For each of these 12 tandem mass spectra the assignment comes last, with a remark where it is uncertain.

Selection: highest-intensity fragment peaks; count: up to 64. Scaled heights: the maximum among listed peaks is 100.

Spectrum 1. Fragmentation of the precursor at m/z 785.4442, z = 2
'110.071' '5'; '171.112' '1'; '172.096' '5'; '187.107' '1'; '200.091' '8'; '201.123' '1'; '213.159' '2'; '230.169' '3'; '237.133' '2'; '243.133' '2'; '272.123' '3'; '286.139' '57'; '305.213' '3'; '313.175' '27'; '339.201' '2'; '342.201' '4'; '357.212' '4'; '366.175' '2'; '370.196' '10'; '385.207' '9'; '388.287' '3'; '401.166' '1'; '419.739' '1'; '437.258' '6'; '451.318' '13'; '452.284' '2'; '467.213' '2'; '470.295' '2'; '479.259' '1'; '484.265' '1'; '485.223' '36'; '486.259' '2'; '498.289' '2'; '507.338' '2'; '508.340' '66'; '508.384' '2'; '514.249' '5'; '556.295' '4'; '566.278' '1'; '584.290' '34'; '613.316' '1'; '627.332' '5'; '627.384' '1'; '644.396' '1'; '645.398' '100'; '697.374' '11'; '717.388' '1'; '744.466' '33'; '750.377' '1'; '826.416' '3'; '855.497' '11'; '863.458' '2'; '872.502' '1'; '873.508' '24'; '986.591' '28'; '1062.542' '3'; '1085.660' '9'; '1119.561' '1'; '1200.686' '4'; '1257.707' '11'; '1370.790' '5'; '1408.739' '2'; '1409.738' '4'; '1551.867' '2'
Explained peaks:
* 451.318 = y1 +K(+304.21)
* 508.340 = y2 +G
* 645.398 = y3 +H
* 744.466 = y4 +V
* 826.416 = b3 +(+304.21)-W(+31.99)M(+15.99)R
* 1062.542 = b5 +VH
* 1119.561 = b6 +G
* 627.384 = y3-H2O
* 110.071 = imm(H)
* 305.213 = whole tag
What it could be:
* (+304.21)-W(+31.99)M(+15.99)RVHGK(+304.21), 0.85

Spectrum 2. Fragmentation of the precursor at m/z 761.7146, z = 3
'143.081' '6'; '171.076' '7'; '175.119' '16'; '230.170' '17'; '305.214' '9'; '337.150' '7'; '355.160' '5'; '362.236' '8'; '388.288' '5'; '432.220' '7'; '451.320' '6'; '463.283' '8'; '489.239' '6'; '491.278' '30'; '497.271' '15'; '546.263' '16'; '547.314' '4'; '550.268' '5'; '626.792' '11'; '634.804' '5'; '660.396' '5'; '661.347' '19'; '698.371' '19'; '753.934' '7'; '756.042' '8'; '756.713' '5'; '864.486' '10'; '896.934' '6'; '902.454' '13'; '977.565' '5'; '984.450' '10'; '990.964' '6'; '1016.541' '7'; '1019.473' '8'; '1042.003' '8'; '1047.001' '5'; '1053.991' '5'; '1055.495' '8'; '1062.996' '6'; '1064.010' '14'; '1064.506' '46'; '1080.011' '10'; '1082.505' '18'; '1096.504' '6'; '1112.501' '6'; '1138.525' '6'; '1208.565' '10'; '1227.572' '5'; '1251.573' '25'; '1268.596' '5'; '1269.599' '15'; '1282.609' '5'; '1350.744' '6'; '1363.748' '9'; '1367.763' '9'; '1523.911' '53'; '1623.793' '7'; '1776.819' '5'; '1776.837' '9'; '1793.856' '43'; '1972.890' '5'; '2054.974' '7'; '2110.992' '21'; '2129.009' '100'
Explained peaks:
* 175.119 = y1 +R
* 432.220 = y4 +P(+15.99)GS
* 489.239 = y5 +G
* 546.263 = y6 +G
* 1268.596 = y13
* 634.804 = y13++
* 896.934 = y19++
* 362.236 = b1 +(+304.21)-G
* 491.278 = b2 +E
* 661.347 = b4 +P(+15.99)G
* 902.454 = b7 +PSG
* 984.450 = y10-NH3
* 1138.525 = y12-NH3
* 1251.573 = y13-NH3
* 463.283 = a2
* 756.042 = precursor-NH3+++
* 355.160 = internal P(+15.99)GPS
* 305.214 = whole tag
What it could be:
* (+304.21)-GEP(+15.99)GPSGLP(+15.99)GPP(+15.99)GERGGP(+15.99)GSR, 0.40

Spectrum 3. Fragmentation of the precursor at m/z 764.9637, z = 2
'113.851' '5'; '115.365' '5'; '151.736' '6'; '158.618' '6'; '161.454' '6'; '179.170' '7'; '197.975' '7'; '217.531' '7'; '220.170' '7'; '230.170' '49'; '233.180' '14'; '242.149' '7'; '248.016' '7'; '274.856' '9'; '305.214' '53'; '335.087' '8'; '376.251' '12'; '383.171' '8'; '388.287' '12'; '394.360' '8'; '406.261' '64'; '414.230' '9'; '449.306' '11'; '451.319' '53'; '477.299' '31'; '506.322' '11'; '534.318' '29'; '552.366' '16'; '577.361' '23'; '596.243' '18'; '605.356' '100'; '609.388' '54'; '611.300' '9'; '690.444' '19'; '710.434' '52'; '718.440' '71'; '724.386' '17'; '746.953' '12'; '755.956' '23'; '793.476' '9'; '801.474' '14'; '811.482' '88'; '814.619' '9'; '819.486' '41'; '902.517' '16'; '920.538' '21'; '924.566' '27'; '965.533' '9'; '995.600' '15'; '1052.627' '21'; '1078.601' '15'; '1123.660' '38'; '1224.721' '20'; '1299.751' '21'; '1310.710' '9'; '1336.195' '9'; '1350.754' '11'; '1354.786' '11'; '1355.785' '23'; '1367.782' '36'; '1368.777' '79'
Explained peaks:
* 451.319 = y1 +K(+304.21)
* 552.366 = y2 +T
* 609.388 = y3 +G
* 710.434 = y4 +T
* 811.482 = y5 +T
* 924.566 = y6 +I
* 995.600 = y7 +A
* 1052.627 = y8 +G
* 1123.660 = y9 +A
* 406.261 = b1 +(+304.21)-T
* 477.299 = b2 +A
* 534.318 = b3 +G
* 605.356 = b4 +A
* 718.440 = b5 +I
* 819.486 = b6 +T
* 920.538 = b7 +T
* 1078.601 = b9 +GT
* 793.476 = y5-H2O
* 801.474 = b6-H2O
* 902.517 = b7-H2O
* 449.306 = a2
* 506.322 = a3
* 577.361 = a4
* 690.444 = a5
* 755.956 = precursor-H2O++
* 242.149 = internal GAI
* 305.214 = whole tag
What it could be:
* (+304.21)-TAGAITTGTK(+304.21), 0.99

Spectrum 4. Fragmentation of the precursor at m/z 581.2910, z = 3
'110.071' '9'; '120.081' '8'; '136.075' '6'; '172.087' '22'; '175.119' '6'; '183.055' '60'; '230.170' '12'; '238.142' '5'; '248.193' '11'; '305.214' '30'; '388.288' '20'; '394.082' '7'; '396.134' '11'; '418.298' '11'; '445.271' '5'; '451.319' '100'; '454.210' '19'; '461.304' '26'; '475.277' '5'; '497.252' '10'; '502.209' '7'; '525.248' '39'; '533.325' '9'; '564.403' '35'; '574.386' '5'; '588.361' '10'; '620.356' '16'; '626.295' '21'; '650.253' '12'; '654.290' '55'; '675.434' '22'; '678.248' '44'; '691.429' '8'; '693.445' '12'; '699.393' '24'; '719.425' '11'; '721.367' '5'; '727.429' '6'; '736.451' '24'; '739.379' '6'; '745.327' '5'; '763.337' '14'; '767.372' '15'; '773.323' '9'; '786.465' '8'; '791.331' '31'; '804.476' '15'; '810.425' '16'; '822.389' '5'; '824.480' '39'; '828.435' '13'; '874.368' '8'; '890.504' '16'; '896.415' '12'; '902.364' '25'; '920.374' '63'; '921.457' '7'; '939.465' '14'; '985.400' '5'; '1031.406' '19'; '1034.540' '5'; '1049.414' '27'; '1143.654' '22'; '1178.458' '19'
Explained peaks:
* 451.319 = y1 +K[+304.2071]
* 564.403 = y2 +L
* 693.445 = y3 +E
* 454.210 = b1 +[+304.2071]-C[+45.9877]
* 525.248 = b2 +A
* 678.248 = b3 +E[+23.9581]
* 791.331 = b4 +L
* 920.374 = b5 +E
* 1049.414 = b6 +E
* 1178.458 = b7 +E
* 675.434 = y3-H2O
* 804.476 = y4-H2O
* 773.323 = b4-H2O
* 902.364 = b5-H2O
* 1031.406 = b6-H2O
* 497.252 = a2
* 650.253 = a3
* 763.337 = a4
* 396.134 = internal E[+23.9581]LE
* 305.214 = whole tag
What it could be:
* (+304.21)-C(+45.99)AELEEELK(+304.21) plus an aluminium ion in place of three protons (+23.958 Da), site not determined, 0.40

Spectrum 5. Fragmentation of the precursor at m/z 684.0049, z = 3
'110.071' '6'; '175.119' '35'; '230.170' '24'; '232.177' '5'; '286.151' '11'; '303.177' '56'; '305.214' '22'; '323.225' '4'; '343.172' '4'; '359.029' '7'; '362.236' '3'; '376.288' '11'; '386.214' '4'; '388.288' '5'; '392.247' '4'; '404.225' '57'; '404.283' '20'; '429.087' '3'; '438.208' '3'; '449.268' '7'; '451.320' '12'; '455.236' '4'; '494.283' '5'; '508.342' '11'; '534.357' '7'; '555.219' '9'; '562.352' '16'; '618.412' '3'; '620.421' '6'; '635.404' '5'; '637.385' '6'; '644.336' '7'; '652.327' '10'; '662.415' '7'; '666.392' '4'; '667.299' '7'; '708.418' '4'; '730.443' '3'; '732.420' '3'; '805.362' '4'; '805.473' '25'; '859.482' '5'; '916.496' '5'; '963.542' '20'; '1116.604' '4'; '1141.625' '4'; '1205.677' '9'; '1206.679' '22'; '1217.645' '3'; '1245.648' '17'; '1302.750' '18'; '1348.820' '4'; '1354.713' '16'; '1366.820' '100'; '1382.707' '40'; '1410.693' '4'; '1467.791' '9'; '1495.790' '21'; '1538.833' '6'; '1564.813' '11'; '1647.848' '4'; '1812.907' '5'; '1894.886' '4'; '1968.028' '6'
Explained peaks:
* 175.119 = y1 +R
* 303.177 = y2 +Q
* 404.225 = y3 +T
* 555.219 = y4 +C[+47.9847]
* 805.362 = y6 +HL
* 494.283 = b3++ +[+304.2071]-C[+45.9877]TK[+304.2071]
* 1116.604 = b4 +E
* 1245.648 = b5 +E
* 1382.707 = b6 +H
* 1495.790 = b7 +L
* 286.151 = y2-NH3
* 386.214 = y3-H2O
* 1217.645 = a5
* 1354.713 = a6
* 1467.791 = a7
* 110.071 = imm(H)
* 305.214 = whole tag
What it could be:
* [+304.2071]-C[+45.9877]TK[+304.2071]EEHLC[+47.9847]TQR, 0.40

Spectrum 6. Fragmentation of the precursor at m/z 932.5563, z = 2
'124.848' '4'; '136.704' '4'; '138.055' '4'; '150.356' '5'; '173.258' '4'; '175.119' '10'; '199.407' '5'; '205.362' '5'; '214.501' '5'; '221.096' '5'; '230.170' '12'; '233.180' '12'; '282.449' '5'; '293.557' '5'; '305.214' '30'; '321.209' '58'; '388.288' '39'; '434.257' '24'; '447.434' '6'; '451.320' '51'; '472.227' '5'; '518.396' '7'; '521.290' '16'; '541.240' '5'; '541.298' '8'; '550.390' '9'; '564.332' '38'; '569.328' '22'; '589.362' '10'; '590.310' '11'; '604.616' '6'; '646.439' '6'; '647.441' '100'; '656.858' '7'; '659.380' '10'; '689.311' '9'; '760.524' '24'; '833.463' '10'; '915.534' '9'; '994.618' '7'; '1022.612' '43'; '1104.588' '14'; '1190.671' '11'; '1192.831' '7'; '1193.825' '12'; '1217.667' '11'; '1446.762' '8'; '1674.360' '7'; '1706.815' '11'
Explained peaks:
* 451.320 = y1 +K[+304.2071]
* 550.390 = y2 +V
* 647.441 = y3 +P
* 760.524 = y4 +L
* 1192.831 = y5 +K[+304.2071]
* 434.257 = b1 +[+304.2071]-E
* 521.290 = b2 +S
* 305.214 = whole tag
* 1193.825 = y5 isotope
What it could be:
* [+304.2071]-ESC[+45.9877]K[+304.2071]LPVK[+304.2071] selected as M+2, 0.90

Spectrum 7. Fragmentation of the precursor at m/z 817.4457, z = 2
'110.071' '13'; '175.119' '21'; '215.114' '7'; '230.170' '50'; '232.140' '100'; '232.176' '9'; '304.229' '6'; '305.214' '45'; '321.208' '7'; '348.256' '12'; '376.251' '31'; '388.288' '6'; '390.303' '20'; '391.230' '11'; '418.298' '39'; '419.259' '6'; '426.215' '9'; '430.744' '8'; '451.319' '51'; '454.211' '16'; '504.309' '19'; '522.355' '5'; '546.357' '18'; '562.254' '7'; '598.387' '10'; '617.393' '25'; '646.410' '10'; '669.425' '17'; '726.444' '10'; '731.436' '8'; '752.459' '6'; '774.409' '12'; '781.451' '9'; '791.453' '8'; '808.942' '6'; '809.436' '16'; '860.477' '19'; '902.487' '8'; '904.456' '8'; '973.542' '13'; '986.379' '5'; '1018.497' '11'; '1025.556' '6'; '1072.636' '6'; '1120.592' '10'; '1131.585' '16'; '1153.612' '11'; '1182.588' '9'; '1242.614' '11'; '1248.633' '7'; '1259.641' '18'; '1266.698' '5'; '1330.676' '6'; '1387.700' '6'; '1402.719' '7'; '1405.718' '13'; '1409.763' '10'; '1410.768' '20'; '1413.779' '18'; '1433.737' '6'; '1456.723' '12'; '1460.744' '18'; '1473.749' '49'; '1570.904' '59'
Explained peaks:
* 175.119 = y1 +R
* 232.140 = y2 +G
* 562.254 = y5 +NTN(+0.98)
* 774.409 = y7 +LV
* 376.251 = b1 +(+304.21)-A
* 504.309 = b2 +Q
* 617.393 = b3 +L
* 731.436 = b4 +N
* 860.477 = b5 +E
* 1072.636 = b7 +LV
* 215.114 = y2-NH3
* 348.256 = a1
* 305.214 = whole tag
What it could be:
* (+304.21)-AQLNELVNTN(+0.98)GR, 0.98

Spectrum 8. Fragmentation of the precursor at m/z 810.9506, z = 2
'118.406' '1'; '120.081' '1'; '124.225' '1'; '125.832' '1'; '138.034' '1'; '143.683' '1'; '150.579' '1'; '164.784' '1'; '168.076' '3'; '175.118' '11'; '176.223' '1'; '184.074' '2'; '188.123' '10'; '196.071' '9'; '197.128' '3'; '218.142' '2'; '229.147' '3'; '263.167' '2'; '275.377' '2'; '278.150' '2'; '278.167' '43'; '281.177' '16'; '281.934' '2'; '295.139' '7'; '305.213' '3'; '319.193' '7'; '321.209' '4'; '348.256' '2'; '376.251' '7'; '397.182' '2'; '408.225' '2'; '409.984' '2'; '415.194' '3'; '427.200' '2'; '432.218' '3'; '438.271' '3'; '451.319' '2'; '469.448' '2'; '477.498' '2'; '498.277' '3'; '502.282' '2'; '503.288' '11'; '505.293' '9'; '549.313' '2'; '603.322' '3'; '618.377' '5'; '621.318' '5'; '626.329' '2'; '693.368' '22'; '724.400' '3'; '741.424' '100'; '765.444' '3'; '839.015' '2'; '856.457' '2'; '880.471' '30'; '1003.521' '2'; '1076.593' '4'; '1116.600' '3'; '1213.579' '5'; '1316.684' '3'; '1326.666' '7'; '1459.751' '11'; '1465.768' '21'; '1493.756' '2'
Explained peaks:
* 175.118 = y1 +R
* 432.218 = y3 +QE
* 741.424 = y6 +PVI
* 856.457 = y7 +D
* 1003.521 = y8 +F
* 1116.600 = y9 +L
* 376.251 = b1 +(+304.21)-A
* 505.293 = b2 +E
* 618.377 = b3 +L
* 765.444 = b4 +F
* 880.471 = b5 +D
* 1076.593 = b7 +PV
* 415.194 = y3-NH3
* 724.400 = y6-NH3
* 348.256 = a1
* 197.128 = internal PV
* 438.271 = internal PVIQ
* 120.081 = imm(F)
* 305.213 = whole tag
What it could be:
* (+304.21)-AELFDPVIQER, 0.99

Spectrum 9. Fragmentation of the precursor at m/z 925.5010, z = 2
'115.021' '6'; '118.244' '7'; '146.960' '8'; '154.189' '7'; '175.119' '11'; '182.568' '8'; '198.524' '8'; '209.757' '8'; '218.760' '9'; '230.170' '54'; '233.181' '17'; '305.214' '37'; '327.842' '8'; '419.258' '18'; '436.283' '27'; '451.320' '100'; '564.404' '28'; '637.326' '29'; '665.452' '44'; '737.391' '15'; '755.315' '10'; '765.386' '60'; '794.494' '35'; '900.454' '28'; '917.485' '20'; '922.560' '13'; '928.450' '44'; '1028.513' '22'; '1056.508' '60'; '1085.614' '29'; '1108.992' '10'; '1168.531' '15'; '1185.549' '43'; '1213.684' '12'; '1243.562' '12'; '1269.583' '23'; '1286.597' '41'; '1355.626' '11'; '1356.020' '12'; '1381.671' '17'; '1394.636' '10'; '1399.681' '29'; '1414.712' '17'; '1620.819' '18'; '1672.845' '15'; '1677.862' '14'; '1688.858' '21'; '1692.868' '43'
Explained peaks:
* 451.320 = y1 +K(+304.21)
* 564.404 = y2 +I
* 665.452 = y3 +T
* 794.494 = y4 +E
* 922.560 = y5 +Q
* 1085.614 = y6 +Y
* 1213.684 = y7 +Q
* 419.258 = b1 +(+304.21)-N
* 637.326 = b2 +W(+31.99)
* 765.386 = b3 +Q
* 928.450 = b4 +Y
* 1056.508 = b5 +Q
* 1185.549 = b6 +E
* 1286.597 = b7 +T
* 1399.681 = b8 +I
* 1414.712 = y8-NH3
* 1168.531 = b6-NH3
* 1269.583 = b7-NH3
* 1381.671 = b8-H2O
* 737.391 = a3
* 900.454 = a4
* 1028.513 = a5
* 305.214 = whole tag
What it could be:
* (+304.21)-NW(+31.99)QYQETIK(+304.21), 0.90

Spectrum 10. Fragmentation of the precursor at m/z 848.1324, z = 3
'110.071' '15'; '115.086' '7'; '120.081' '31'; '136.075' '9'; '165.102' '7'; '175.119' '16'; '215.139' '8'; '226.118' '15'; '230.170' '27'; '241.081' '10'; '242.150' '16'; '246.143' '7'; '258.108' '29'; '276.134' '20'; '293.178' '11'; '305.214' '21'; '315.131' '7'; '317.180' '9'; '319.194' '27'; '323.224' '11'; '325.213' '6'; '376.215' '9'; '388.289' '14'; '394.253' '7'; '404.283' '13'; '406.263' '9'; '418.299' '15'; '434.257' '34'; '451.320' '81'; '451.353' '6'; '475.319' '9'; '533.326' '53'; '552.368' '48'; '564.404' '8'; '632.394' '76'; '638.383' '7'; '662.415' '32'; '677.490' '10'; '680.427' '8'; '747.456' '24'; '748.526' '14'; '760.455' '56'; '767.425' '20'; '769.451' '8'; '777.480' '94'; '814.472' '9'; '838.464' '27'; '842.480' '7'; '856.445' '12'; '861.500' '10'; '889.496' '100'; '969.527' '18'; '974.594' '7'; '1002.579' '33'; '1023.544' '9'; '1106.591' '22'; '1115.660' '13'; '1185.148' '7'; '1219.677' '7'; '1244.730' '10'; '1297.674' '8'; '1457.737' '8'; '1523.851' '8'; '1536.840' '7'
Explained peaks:
* 451.320 = y1 +K(+304.21)
* 552.368 = y2 +T
* 680.427 = y3 +Q
* 777.480 = y4 +P
* 434.257 = b1 +(+304.21)-E
* 533.326 = b2 +V
* 632.394 = b3 +V
* 760.455 = b4 +Q
* 889.496 = b5 +E
* 1002.579 = b6 +I
* 1115.660 = b7 +L
* 662.415 = y3-H2O
* 406.263 = a1
* 861.500 = a5
* 226.118 = internal PQ
* 242.150 = internal LQ
* 258.108 = internal QE
* 276.134 = internal QF
* 120.081 = imm(F)
* 305.214 = whole tag
What it could be:
* (+304.21)-EVVQEILQFQ(+0.98)EDPQTK(+304.21) selected as M+2, 0.75
* (+304.21)-EVVQEILQ(+0.98)FQEDPQTK(+304.21) selected as M+2, 0.15

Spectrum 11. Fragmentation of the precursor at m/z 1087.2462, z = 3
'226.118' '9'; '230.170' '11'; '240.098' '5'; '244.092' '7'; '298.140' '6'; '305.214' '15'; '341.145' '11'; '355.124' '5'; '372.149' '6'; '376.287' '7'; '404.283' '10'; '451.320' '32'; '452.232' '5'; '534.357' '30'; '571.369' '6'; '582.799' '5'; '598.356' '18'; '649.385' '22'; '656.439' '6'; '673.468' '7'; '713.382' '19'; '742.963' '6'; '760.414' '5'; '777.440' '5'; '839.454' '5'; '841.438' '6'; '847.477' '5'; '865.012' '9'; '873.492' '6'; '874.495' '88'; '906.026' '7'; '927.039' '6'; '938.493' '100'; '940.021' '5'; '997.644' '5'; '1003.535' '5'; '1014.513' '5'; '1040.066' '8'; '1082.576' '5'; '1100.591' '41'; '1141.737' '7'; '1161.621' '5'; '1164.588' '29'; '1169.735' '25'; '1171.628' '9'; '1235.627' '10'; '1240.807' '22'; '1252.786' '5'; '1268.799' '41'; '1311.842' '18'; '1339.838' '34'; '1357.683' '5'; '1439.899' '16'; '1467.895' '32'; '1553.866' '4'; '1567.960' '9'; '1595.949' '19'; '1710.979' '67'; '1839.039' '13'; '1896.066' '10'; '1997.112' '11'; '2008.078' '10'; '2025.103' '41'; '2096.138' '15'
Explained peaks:
* 451.320 = y1 +K(+304.21)
* 598.356 = y2 +M(+15.99)
* 713.382 = y3 +D
* 841.438 = y4 +Q
* 938.493 = y5 +P
* 1164.588 = y7 +PE
* 582.799 = y7++
* 1235.627 = y8 +A
* 404.283 = b1 +(+304.21)-V
* 673.468 = b3 +LR
* 997.644 = b6 +PQV
* 1169.735 = b8 +TA
* 1268.799 = b9 +V
* 1339.838 = b10 +A
* 1467.895 = b11 +Q
* 1595.949 = b12 +Q
* 1710.979 = b13 +N(+0.98)
* 1839.039 = b14 +Q
* 1896.066 = b15 +G
* 2025.103 = b16 +E
* 2096.138 = b17 +A
* 1161.621 = b19++ +PE
* 534.357 = y2-CH4SO
* 649.385 = y3-CH4SO
* 777.440 = y4-CH4SO
* 874.495 = y5-CH4SO
* 1003.535 = y6-CH4SO
* 1100.591 = y7-CH4SO
* 1171.628 = y8-CH4SO
* 1357.683 = y10-CH4SO
* 656.439 = b3-NH3
* 847.477 = b13-NH3++
* 940.021 = b15-NH3++
* 2008.078 = b16-NH3
* 1040.066 = b17-NH3++
* 376.287 = a1
* 1141.737 = a8
* 1240.807 = a9
* 1311.842 = a10
* 1439.899 = a11
* 1567.960 = a12
* 1997.112 = a16
* 226.118 = internal PQ
* 244.092 = internal QN(+0.98)
* 298.140 = internal EAP
* 341.145 = internal PQD
* 372.149 = internal QQN(+0.98)
* 305.214 = whole tag
What it could be:
* (+304.21)-VLRPQVTAVAQQN(+0.98)QGEAPEPQDM(+15.99)K(+304.21), 0.90
* (+304.21)-VLRPQVTAVAQQNQ(+0.98)GEAPEPQDM(+15.99)K(+304.21), 0.05

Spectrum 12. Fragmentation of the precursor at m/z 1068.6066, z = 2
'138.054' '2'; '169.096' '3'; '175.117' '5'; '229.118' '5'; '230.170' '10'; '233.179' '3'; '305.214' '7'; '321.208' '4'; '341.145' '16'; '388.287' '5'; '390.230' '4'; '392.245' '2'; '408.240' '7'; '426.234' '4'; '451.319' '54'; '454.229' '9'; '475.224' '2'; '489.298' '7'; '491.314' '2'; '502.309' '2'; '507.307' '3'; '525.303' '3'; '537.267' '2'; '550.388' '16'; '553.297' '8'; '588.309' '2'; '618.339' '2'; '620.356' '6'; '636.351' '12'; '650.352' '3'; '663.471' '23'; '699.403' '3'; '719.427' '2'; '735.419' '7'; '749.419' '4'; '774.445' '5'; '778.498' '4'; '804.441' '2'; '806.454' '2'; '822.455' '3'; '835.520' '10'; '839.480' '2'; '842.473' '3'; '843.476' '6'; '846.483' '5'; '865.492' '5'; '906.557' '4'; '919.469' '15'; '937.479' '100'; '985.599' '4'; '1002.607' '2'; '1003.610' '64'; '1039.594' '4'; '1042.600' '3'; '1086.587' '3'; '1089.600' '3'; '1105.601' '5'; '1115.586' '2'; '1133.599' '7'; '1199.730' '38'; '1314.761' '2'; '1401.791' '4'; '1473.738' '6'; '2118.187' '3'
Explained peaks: no ion series assigned
What it could be: unassigned

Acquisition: Taxonomy: Mus musculus. Digestion of the proteins employed trypsin. Mass spectrometer: Orbitrap Fusion Lumos.